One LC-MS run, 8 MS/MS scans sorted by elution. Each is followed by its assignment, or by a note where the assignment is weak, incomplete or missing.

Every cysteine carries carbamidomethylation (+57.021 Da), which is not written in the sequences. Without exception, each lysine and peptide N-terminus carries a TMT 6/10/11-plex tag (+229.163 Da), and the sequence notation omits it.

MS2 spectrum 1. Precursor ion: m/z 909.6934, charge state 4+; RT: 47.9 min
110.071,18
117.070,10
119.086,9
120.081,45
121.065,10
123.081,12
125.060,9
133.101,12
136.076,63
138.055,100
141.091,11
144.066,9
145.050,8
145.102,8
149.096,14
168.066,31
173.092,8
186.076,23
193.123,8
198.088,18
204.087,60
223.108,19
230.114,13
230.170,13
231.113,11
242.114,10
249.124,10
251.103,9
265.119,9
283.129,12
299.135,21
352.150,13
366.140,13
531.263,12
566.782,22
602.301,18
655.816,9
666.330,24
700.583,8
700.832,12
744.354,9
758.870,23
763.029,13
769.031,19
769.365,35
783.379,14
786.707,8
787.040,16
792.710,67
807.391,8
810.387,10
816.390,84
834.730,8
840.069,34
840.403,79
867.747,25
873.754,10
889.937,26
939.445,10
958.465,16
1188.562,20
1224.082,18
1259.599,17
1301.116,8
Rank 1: RAMANCQAAQGQYVHTGSSGAAATQSLFTASYT (0.90)
Theoretical neutral mass: 3634.7096 Da
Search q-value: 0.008
Marked peaks: 283.129 -> y(2) +YT, 531.263 -> b(7)++, 566.782 -> b(8)++ +A, 602.301 -> b(9)++ +A, 666.330 -> b(10)++ +Q, 758.870 -> b(12)++ +GQ, 840.403 -> b(13)++ +Y, 889.937 -> b(14)++ +V, 958.465 -> b(15)++ +H, 769.031 -> b(20)+++, 1188.562 -> b(21)++ +A, 792.710 -> b(21)+++, 1224.082 -> b(22)++ +A, 816.390 -> b(22)+++, 1259.599 -> b(23)++ +A, 840.069 -> b(23)+++, 873.754 -> b(24)+++ +T, 265.119 -> y(2)-H2O, 352.150 -> y(3)-H2O, 1301.116 -> b(24)-H2O++, 173.092 -> int(AT), 223.108 -> int(SY-CO), 230.114 -> int(TQ), 231.113 -> int(FT-H2O), 249.124 -> int(FT), 251.103 -> int(SY), 110.071 -> immonium H, 120.081 -> immonium F, 136.076 -> immonium Y, 230.170 -> whole tag, 769.365 -> b(20)+++ iso1

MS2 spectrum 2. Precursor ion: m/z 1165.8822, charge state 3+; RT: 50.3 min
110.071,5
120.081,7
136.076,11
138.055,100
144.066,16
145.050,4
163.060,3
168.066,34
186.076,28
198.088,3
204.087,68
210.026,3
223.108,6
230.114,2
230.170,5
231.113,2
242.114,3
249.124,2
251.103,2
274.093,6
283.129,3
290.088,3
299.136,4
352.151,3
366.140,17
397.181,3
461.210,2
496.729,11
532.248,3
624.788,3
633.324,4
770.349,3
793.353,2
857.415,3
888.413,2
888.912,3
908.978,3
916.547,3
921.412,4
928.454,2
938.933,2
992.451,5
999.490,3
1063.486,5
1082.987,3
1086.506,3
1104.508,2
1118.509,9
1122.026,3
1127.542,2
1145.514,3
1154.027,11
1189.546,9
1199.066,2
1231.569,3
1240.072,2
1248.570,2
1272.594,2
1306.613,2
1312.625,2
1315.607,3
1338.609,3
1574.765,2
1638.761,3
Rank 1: AM[+15.9949]ANCQAAQGQYVHTGSSGAAATQSLFTASYT (0.90)
Theoretical neutral mass: 3494.6034 Da
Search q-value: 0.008
Marked peaks: 283.129 -> y(2) +YT, 633.324 -> b(4), 793.353 -> b(5) +C, 921.412 -> b(6) +Q, 992.451 -> b(7) +A, 1063.486 -> b(8) +A, 1248.570 -> b(10) +QG, 1638.761 -> b(13) +QYV, 888.413 -> b(14)++ +H, 938.933 -> b(15)++ +T, 1082.987 -> b(19)++, 1118.509 -> b(20)++ +A, 1154.027 -> b(21)++ +A, 1189.546 -> b(22)++ +A, 1240.072 -> b(23)++ +T, 352.151 -> y(3)-H2O, 857.415 -> b(6)-CH4SO, 928.454 -> b(7)-CH4SO, 999.490 -> b(8)-CH4SO, 1127.542 -> b(9)-CH4SO, 1312.625 -> b(11)-CH4SO, 1574.765 -> b(13)-CH4SO, 1145.514 -> b(21)-NH3++, 1338.609 -> b(25)-H2O++, 110.071 -> immonium H, 120.081 -> immonium F, 136.076 -> immonium Y, 230.170 -> whole tag, 888.912 -> b(14)++ iso1

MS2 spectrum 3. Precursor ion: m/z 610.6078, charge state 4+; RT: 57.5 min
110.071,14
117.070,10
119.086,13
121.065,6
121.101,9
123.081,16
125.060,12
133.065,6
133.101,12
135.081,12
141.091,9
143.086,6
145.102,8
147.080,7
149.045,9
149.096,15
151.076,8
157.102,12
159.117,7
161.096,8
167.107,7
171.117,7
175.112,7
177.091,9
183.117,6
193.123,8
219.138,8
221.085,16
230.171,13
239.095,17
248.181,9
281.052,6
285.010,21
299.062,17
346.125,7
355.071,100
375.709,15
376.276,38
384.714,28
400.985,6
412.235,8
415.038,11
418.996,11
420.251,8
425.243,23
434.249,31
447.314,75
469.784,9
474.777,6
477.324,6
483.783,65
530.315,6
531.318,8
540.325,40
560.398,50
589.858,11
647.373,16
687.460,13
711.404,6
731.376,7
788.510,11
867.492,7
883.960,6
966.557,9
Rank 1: AATGHTVVLVDQTEDILAK (0.99)
Theoretical neutral mass: 2438.3786 Da
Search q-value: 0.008
Marked peaks: 376.276 -> y(1) +K, 447.314 -> y(2) +A, 560.398 -> y(3) +L, 788.510 -> y(5) +DI, 530.315 -> b(4), 384.714 -> b(6)++ +HT, 867.492 -> b(7) +V, 434.249 -> b(7)++, 966.557 -> b(8) +V, 483.783 -> b(8)++, 540.325 -> b(9)++ +L, 589.858 -> b(10)++ +V, 647.373 -> b(11)++ +D, 711.404 -> b(12)++ +Q, 883.960 -> b(15)++ +TED, 375.709 -> b(6)-H2O++, 425.243 -> b(7)-H2O++, 474.777 -> b(8)-H2O++, 531.318 -> b(9)-H2O++, 346.125 -> int(TED), 110.071 -> immonium H, 230.171 -> whole tag

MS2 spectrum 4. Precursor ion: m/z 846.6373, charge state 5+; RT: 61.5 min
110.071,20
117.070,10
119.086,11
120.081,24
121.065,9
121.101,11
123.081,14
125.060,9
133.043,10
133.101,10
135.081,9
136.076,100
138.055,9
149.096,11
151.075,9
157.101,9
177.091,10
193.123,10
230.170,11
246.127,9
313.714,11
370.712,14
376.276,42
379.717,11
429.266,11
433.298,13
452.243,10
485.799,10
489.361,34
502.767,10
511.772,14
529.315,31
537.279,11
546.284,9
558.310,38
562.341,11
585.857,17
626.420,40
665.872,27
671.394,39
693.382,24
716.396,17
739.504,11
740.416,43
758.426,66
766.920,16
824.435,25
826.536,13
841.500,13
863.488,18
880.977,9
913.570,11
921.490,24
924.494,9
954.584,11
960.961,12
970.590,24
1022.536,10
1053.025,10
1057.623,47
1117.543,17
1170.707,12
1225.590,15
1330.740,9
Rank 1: AQELSYTSATTTDQHGLAEFSIDTTCISGSSLHIK via the M+1 peak (0.99)
Theoretical neutral mass: 4227.1047 Da
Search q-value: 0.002
Marked peaks: 376.276 -> y(1) +K, 489.361 -> y(2) +I, 626.420 -> y(3) +H, 313.714 -> y(3)++, 739.504 -> y(4) +L, 826.536 -> y(5) +S, 913.570 -> y(6) +S, 970.590 -> y(7) +G, 485.799 -> y(7)++, 1057.623 -> y(8) +S, 529.315 -> y(8)++, 1170.707 -> y(9) +I, 585.857 -> y(9)++, 1330.740 -> y(10) +C, 665.872 -> y(10)++, 716.396 -> y(11)++ +T, 766.920 -> y(12)++ +T, 824.435 -> y(13)++ +D, 880.977 -> y(14)++ +I, 924.494 -> y(15)++ +S, 429.266 -> b(2) +AQ, 558.310 -> b(3) +E, 671.394 -> b(4) +L, 758.426 -> b(5) +S, 921.490 -> b(6) +Y, 1022.536 -> b(7) +T, 960.961 -> b(16)++, 1053.025 -> b(18)++ +LA, 1117.543 -> b(19)++ +E, 740.416 -> b(5)-H2O, 1225.590 -> b(21)-H2O++, 110.071 -> immonium H, 120.081 -> immonium F, 133.043 -> immonium C(cam), 136.076 -> immonium Y, 230.170 -> whole tag

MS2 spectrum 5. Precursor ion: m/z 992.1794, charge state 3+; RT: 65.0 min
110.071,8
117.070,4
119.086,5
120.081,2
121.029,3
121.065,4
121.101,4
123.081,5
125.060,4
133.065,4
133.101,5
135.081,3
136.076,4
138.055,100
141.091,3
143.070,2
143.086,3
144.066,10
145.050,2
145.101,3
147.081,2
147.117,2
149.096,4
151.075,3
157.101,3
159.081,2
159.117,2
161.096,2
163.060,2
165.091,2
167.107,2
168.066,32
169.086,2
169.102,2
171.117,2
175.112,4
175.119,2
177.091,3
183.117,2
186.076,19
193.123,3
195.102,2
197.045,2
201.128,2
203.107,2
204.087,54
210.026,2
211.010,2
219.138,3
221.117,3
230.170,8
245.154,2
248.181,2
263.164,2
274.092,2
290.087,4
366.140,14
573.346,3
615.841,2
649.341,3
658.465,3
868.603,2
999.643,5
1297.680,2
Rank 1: VQISAVHSEEDIDRCVEAFVEVGR via the M+1 peak (0.60); else GNMPQRGGGGGSGGIGYPYPRGPVFPGR (0.15); else none of these (0.25)
Marked peaks (top candidate): 175.119 -> y(1) +R, 110.071 -> immonium H, 120.081 -> immonium F, 230.170 -> whole tag

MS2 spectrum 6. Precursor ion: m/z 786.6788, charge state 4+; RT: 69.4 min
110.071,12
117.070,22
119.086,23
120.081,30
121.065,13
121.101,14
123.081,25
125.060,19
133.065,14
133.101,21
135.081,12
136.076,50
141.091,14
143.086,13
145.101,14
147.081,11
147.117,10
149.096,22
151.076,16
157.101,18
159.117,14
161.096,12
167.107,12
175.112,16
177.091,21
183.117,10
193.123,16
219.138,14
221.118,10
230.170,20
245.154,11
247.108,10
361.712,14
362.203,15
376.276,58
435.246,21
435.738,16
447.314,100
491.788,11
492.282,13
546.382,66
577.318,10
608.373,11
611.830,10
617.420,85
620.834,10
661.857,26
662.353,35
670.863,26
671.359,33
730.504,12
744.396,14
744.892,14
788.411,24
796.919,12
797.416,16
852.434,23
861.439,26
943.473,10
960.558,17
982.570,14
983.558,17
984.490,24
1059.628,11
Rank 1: QIHNFISTSTFSQ[+0.9840]YTVVDDIAVAK (0.75); else QIHNFISTSTFSQYTVVDDIAVAK via the M+1 peak (0.10)
Marked peaks (top candidate): 376.276 -> y(1) +K, 447.314 -> y(2) +A, 546.382 -> y(3) +V, 617.420 -> y(4) +A, 730.504 -> y(5) +I, 960.558 -> y(7) +DD, 1059.628 -> y(8) +V, 608.373 -> b(3) +QIH, 361.712 -> b(4)++ +N, 435.246 -> b(5)++ +F, 982.570 -> b(6) +I, 491.788 -> b(6)++, 796.919 -> b(12)++, 861.439 -> b(13)++ +Q[+0.9840], 577.318 -> b(8)-NH3++, 620.834 -> b(9)-NH3++, 670.863 -> b(10)-H2O++, 671.359 -> b(10)-NH3++, 744.396 -> b(11)-H2O++, 744.892 -> b(11)-NH3++, 788.411 -> b(12)-NH3++, 852.434 -> b(13)-H2O++, 984.490 -> b(15)-H2O++, 110.071 -> immonium H, 120.081 -> immonium F, 136.076 -> immonium Y, 230.170 -> whole tag, 797.416 -> b(12)++ iso1

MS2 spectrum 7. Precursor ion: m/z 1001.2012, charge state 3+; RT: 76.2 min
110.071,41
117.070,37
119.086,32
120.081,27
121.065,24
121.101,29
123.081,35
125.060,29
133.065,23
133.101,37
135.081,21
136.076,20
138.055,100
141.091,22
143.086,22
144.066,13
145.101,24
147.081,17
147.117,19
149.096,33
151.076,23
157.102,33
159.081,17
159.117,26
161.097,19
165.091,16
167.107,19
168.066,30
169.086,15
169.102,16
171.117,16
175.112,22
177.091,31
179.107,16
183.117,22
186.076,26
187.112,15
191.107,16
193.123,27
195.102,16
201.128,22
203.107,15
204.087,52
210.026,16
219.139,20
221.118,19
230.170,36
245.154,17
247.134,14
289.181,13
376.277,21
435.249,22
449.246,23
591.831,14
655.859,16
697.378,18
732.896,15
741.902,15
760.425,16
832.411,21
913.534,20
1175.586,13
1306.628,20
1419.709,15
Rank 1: IVGCTHITAQTAVLMETLGALGAQCR via the M+1 peak (0.90)
Theoretical neutral mass: 2999.5558 Da
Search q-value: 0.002
Marked peaks: 832.411 -> y(8), 1175.586 -> y(11) +ETL, 1306.628 -> y(12) +M, 1419.709 -> y(13) +L, 760.425 -> b(5), 449.246 -> b(6)++ +H, 591.831 -> b(9)++ +ITA, 655.859 -> b(10)++ +Q, 741.902 -> b(12)++ +TA, 697.378 -> b(11)-H2O++, 732.896 -> b(12)-H2O++, 110.071 -> immonium H, 230.170 -> whole tag

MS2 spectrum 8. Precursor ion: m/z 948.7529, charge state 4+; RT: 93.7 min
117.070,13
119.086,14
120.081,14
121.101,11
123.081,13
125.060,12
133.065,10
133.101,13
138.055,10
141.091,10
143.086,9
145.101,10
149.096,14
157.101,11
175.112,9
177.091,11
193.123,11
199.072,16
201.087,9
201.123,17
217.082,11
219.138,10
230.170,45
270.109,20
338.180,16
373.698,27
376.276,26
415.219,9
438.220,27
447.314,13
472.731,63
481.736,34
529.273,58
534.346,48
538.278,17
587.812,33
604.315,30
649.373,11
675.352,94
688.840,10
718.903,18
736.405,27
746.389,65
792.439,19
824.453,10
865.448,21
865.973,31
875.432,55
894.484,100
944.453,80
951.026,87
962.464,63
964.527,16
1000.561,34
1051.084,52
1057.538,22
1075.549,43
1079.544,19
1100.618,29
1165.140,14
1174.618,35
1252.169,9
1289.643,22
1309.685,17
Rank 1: SDTAAAESLVDSSEVTVIGFFKDVESDSAK (0.99)
Theoretical neutral mass: 3790.9609 Da
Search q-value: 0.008
Marked peaks: 376.276 -> y(1) +K, 447.314 -> y(2) +A, 534.346 -> y(3) +S, 649.373 -> y(4) +D, 736.405 -> y(5) +S, 865.448 -> y(6) +E, 1079.544 -> y(8) +DV, 718.903 -> y(9)++ +K, 792.439 -> y(10)++ +F, 865.973 -> y(11)++ +F, 894.484 -> y(12)++ +G, 951.026 -> y(13)++ +I, 1000.561 -> y(14)++ +V, 1051.084 -> y(15)++ +T, 1100.618 -> y(16)++ +V, 1165.140 -> y(17)++ +E, 1252.169 -> y(19)++ +SS, 1309.685 -> y(20)++ +D, 604.315 -> b(4), 675.352 -> b(5) +A, 746.389 -> b(6) +A, 875.432 -> b(7) +E, 962.464 -> b(8) +S, 1075.549 -> b(9) +L, 1174.618 -> b(10) +V, 1289.643 -> b(11) +D, 944.453 -> b(8)-H2O, 1057.538 -> b(9)-H2O, 199.072 -> int(DT-H2O), 201.087 -> int(AE), 201.123 -> int(SL), 217.082 -> int(DT), 415.219 -> int(SLVD), 120.081 -> immonium F, 230.170 -> whole tag

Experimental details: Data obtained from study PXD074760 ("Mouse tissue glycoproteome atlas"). organism=Mus musculus. This study builds a tissue-resolved N-glycoproteome and proteome atlas of adult male and female C57BL/6N mice across 19 tissues to find sex-linked glycosylation differences. For each tissue, digests from five male and five female mice plus a pooled reference were TMT11plex-labelled, then analysed as HILIC-enriched glycopeptide and unenriched peptide fractions. Experimental condition: strain: C57BL/6N; material: small intestine; extract: glycopeptide enriched (ZIC-HILIC); sex: 5 male and 5 female mice plus pooled reference in one TMT set. Protein digestion was performed with trypsin. The mass spectrometer used was Orbitrap Exploris 240, with HCD as the fragmentation method.